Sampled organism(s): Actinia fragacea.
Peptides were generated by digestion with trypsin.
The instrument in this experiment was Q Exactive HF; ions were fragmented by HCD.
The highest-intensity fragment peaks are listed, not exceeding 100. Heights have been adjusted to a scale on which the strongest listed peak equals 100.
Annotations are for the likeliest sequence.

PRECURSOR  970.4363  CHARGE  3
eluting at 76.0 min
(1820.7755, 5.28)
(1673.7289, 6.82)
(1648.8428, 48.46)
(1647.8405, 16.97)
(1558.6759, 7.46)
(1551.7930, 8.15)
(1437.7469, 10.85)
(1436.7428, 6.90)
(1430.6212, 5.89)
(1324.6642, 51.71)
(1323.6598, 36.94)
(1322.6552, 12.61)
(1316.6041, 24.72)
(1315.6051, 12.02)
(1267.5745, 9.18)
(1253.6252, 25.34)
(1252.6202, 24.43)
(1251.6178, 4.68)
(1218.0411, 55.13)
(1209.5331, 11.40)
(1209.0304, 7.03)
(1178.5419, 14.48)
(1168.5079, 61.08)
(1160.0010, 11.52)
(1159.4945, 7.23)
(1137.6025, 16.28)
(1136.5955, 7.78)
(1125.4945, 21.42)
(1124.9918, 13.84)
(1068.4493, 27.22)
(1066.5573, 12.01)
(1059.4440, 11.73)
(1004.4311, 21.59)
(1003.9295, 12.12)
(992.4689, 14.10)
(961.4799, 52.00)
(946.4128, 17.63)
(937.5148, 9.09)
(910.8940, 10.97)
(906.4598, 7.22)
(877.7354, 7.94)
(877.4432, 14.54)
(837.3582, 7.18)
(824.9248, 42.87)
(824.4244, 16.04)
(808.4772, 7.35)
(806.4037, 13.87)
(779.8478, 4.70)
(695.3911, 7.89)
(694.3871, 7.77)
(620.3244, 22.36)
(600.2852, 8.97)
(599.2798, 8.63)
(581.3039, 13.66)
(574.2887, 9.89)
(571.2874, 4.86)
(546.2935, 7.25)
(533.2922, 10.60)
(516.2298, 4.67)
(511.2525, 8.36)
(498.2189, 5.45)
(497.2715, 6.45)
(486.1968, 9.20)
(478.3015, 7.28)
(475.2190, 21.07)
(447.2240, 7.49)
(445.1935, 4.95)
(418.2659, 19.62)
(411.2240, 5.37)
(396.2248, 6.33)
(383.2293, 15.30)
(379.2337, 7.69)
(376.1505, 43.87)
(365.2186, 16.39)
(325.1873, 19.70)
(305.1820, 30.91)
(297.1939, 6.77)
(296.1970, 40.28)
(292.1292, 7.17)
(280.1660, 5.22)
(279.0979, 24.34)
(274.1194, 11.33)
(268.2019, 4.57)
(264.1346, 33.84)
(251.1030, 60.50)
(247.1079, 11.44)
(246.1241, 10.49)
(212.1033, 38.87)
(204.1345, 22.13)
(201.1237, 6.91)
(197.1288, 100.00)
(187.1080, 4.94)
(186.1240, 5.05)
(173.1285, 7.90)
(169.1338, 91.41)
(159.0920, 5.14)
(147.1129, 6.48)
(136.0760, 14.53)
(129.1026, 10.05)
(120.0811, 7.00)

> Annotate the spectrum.
147.1129  y1 +K
204.1345  y2 +G
305.1820  y3 +T
418.2659  y4 +L
533.2922  y5 +D
620.3244  y6 +S
806.4037  y7 +W
877.4432  y8 +A
992.4689  y9 +D
1178.5419  y10 +W
1315.6051  y11 +H
1430.6212  y12 +D
779.8478  y13++ +Q
1673.7289  y14 +D
837.3582  y14++
1820.7755  y15 +F
910.8940  y15++
946.4128  y16++ +A
1003.9295  y17++ +D
1068.4493  y18++ +E
1124.9918  y19++ +I
1168.5079  y20++ +S
1218.0411  y21++ +V
1267.5745  y22++ +V
877.7354  y23+++ +P
279.0979  b2 +DY
376.1505  b3 +P
475.2190  b4 +V
574.2887  b5 +V
129.1026  y1-H2O
186.1240  y2-H2O
187.1080  y2-NH3
201.1237  y4-NH3++
1059.4440  y18-H2O++
1159.4945  y20-H2O++
1160.0010  y20-NH3++
1209.0304  y21-H2O++
1209.5331  y21-NH3++
251.1030  a2
447.2240  a4
546.2935  a5
296.1970  int. PVV
383.2293  int. PVVS
445.1935  int. SIED
120.0811  imm. F
136.0760  imm. Y
159.0920  imm. W
1004.4311  y17++ isotope
1125.4945  y19++ isotope

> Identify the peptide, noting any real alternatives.
* DYPVVSIEDAFDQDHWDAWSDLTGK, secure, 99%
Looks chimeric with: QYPNIADAEELLSTAFR [z=2] - b2 292.1292, y5 581.3039, y6 694.3871, y10 1136.5955, y11 1251.6178, y12 1322.6552